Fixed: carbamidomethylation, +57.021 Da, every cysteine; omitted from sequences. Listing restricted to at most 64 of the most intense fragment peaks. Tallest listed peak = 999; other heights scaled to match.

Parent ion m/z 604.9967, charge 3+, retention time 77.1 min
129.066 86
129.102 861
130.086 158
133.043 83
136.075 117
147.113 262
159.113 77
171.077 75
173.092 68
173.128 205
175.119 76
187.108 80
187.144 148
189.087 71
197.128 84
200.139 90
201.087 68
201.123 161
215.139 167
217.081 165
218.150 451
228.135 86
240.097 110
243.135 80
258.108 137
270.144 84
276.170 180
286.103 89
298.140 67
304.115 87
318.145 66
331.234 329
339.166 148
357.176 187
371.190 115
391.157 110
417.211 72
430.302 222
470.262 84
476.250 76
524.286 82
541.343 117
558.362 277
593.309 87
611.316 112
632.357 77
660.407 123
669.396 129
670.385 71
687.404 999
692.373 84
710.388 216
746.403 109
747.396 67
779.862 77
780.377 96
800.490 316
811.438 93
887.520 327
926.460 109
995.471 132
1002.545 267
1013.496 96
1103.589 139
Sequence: FKFTSVTDSLEQVLAK (99%)
Mods: none
Chemical formula: C83H133N19O26
Calculated monoisotopic mass: 1811.9669 Da
Mass error: +0.7 ppm
Intensity explained: 77%
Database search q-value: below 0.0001
Protein match: Nebulin (Neb, A0A571BF58)
Observed mass: 1811.968 Da
Residues whose order the peaks leave open: F1-K2, F3-T4
Peak assignments:
687.404,y6+
129.102,y1-H2O+
218.150,y2+
331.234,y3+
887.520,y8+
800.490,y7+
558.362,y5+
1002.545,y9+
147.113,y1+
430.302,y4+
710.388,b6+
357.176,int(EQV)
276.170,b2+
215.139,int(LE-CO)
217.081,int(TD)
201.123,y2-NH3+
130.086,y1-NH3+
339.166,int(EQV-H2O)
1103.589,y10+
258.108,int(EQ)
669.396,y6-H2O+
371.190,int(LEQ)
611.316,b5+
240.097,int(EQ-H2O)
926.460,b8+
1013.496,b9+
811.438,b7+
200.139,y2-H2O+
286.103,int(TDS-H2O)
304.115,int(TDS)
593.309,b5-H2O+
228.135,int(QV)
470.262,int(LEQV)
692.373,b6-H2O+
524.286,b4+
187.108,int(SV)
243.135,int(LE)
159.113,int(SV-CO)
171.077,int(TS-H2O)
189.087,int(TS)

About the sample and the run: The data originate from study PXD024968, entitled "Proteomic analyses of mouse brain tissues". Source species: Mus musculus. The study examines brain proteome changes in a creatine transporter (Slc6a8) knockout mouse model of creatine transporter deficiency and the effect of intranasal dodecyl creatine ester treatment. Label-free proteomics was done on cortex, hippocampus, cerebellum, brain stem and muscle from wild-type, vehicle-treated knockout and treated knockout mice (8 per group). This run set holds vehicle-treated knockout and wild-type mice. Protein cleavage by trypsin. Peptides were fragmented with HCD and the spectra were recorded on Q Exactive HF.